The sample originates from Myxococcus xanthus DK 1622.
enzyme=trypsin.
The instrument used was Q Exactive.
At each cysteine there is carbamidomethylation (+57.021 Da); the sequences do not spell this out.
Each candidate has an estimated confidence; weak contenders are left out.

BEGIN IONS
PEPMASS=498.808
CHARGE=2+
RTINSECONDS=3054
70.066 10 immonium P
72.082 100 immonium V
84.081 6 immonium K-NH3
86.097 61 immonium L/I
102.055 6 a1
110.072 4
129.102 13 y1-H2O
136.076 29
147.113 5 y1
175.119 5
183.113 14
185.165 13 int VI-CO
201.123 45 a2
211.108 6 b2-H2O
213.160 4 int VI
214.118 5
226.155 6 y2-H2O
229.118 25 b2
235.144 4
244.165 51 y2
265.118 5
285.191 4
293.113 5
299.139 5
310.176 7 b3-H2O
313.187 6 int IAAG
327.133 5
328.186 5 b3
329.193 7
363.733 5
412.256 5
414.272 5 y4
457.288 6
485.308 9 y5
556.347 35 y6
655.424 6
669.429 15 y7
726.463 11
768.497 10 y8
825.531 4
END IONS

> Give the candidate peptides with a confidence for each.
EVVIAAGLPK (prob. 0.99)
Likely co-fragmented peptide: GGVEYYVAVVKPGR, 3+, precursor 498.61. Ions: 175.119: y1 | 214.118: b3 | 329.193: y3 | 457.288: y4 | 655.424: y6 | 726.463: y7 | 825.531: y8